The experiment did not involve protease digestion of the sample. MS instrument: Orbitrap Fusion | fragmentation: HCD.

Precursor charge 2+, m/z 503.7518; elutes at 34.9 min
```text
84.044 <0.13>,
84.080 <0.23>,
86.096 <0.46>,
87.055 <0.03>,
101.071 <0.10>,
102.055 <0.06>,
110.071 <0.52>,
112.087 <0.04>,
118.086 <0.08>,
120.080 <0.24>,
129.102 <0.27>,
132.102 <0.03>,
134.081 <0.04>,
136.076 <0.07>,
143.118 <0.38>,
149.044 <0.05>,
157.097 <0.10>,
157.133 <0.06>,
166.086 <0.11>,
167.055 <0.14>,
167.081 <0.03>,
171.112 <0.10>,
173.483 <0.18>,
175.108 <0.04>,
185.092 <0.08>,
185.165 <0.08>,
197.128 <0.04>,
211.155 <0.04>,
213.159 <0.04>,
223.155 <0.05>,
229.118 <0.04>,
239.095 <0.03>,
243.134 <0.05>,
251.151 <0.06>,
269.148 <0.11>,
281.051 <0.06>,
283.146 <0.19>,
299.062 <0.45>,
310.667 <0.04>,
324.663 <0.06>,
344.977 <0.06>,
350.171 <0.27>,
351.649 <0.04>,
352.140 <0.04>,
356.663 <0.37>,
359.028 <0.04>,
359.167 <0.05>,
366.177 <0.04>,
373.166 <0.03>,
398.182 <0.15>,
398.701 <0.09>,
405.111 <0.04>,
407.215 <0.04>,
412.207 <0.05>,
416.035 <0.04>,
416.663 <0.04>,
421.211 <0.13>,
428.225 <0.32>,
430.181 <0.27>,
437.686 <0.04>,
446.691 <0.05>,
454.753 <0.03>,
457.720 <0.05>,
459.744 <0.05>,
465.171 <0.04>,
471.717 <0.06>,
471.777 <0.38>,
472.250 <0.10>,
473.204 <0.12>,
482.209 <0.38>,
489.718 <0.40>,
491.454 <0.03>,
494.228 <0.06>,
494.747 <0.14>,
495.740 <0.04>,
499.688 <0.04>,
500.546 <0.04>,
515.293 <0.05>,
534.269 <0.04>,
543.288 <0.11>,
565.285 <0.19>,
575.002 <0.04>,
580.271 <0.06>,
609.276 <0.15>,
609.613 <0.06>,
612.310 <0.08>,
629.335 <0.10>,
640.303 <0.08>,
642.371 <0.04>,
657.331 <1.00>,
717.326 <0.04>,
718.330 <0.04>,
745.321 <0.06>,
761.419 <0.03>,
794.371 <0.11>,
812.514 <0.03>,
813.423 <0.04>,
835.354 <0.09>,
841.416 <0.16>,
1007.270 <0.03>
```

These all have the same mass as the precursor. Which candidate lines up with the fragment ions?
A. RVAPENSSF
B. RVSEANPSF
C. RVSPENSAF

The answer is B, RVSEANPSF.

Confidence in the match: 85%
Peak assignments: 84.044 is immonium E-H2O, 87.055 is immonium N, 102.055 is immonium E, 112.087 is immonium R-NH3, 120.080 is immonium F, 166.086 is y1, 350.171 is y3, 412.207 is b8-H2O²⁺, 421.211 is b8²⁺, 472.250 is b4, 494.747 is precursor-H2O²⁺, 515.293 is a5, 543.288 is b5, 629.335 is a6, 640.303 is b6-NH3, 657.331 is b6, 813.423 is a8, 841.416 is b8